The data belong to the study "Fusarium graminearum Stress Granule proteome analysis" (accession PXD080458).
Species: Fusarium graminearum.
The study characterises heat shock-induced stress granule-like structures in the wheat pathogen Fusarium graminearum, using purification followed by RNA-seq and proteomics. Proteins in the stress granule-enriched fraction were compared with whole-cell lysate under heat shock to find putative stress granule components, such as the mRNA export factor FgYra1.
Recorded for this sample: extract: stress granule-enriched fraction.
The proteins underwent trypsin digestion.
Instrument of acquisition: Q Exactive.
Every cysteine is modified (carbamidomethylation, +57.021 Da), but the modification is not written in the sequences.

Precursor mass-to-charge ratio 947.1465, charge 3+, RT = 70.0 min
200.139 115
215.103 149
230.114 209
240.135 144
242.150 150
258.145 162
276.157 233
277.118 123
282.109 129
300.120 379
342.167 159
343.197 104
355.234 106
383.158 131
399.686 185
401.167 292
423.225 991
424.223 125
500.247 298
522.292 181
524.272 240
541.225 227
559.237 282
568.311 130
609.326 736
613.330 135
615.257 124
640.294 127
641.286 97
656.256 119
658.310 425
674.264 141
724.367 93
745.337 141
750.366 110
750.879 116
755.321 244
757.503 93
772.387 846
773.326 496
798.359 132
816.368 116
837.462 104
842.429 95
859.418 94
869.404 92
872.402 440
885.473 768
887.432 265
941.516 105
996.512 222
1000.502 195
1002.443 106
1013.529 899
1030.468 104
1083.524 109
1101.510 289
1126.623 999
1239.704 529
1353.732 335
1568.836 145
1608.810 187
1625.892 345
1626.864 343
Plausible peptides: {"VDPSDTSAVSAAIGSQNLLQIYSVFEK": "99%"}
Chemical formula: C125H199N31O44
Monoisotopic mass: 2838.4287 Da
Mass error: -3.9 ppm
Matched intensity: 67%
Cleavages seen: 17 of 26
Order not fixed by the main ion series: V1-D2, P3-T6, S7-A8, S10-A11, I13-G14, S15-Q16, E26-K27
Peak labels:
y9	1126.623
y3	423.225
y8	1013.529
y6	772.387
y7	885.473
y5	609.326
y10	1239.704
b8	773.326
b9	872.402
int. DPS	300.120
y11	1353.732
int. PSDT	401.167
b12	1101.510
int. PSDTSA	559.237
b8-H2O	755.321
y2	276.157
y8-NH3	996.512
int. SAA	230.114
y14-NH3	1608.810
y4	522.292
y2-H2O	258.145
int. LQ	242.150
b2	215.103
y13	1568.836
a8	745.337
int. DPS-H2O	282.109
b6	615.257
int. FE	277.118
int. LLQ	355.234
b11	1030.468
int. SAAI	343.197